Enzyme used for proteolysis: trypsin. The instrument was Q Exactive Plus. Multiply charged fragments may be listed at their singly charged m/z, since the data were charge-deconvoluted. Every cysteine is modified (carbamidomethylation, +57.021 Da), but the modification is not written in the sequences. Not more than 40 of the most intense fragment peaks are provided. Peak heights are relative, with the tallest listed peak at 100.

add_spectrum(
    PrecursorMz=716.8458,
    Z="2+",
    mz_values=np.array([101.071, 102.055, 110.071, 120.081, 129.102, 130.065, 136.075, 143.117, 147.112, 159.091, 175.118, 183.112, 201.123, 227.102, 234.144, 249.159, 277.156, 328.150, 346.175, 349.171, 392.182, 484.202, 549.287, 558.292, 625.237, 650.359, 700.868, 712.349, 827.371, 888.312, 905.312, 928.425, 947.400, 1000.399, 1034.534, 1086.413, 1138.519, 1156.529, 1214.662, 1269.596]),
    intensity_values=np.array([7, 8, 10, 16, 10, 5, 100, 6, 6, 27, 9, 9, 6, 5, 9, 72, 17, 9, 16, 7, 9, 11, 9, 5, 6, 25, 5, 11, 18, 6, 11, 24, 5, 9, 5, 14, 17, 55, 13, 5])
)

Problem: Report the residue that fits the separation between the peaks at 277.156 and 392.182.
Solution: Subtraction gives 115.026, which matches the residue mass of serine (S) with formylation (115.027).

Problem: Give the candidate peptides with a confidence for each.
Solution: YLS(+27.99)LTDYSLDSK
Conf.: 0.85
Runners-up: -

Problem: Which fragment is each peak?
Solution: y1 at 147.112; y2 at 234.144; y3 at 349.171; y5 at 549.287; y6 at 712.349; y7 at 827.371; y8 at 928.425; y10 at 1156.529; b2 at 277.156; b3 at 392.182; y1-H2O at 129.102; y10-H2O at 1138.519; a2 at 249.159; SL-H2O internal at 183.112; SL internal at 201.123; Imm-Y at 136.075

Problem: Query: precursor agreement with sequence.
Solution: Error +0.1 ppm vs. calculated m/z 716.8457.